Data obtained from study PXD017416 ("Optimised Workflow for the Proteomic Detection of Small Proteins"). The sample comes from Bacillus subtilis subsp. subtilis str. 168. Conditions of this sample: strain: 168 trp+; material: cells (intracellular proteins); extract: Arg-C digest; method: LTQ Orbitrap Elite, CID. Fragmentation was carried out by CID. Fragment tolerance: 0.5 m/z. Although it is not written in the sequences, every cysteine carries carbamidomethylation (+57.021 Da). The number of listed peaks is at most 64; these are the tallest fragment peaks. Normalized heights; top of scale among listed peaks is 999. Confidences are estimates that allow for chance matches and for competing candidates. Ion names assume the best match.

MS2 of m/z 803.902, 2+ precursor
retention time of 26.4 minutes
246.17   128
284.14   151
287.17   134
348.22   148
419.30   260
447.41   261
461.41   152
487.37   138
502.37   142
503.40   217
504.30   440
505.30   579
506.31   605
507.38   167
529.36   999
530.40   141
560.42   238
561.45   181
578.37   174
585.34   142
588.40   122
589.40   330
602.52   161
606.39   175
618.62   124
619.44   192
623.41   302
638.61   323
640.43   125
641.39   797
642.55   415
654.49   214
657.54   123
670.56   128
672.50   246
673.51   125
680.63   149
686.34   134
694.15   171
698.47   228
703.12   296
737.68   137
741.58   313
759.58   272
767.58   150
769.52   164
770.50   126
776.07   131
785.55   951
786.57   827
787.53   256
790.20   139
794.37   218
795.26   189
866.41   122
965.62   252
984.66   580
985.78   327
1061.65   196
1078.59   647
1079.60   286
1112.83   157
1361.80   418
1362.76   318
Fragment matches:
ion	m/z
y2	246.17
y5	529.36
y6	642.55
y7	741.58
y9	984.66
y10	1112.83
y11^2	638.61
y12^2	703.12
b5	623.41
b7	866.41
b8	965.62
b9	1078.59
b10^2	588.40
b12	1361.80
b5-NH3	606.39
b9-NH3	1061.65
y5 M+1	530.40
y9 M+1	985.78
b9 M+1	1079.60
b12 M+1	1362.76
Hits: {"SDEYKNEVLPADVK": "firm"}
Modifications: none
Explained intensity: 37%
Cleavages seen: 9 of 13
Protein: Transketolase (tkt, P45694)
Location: 595-608
Measured neutral mass: 1605.789 Da
Specificity: one end was not made by the enzyme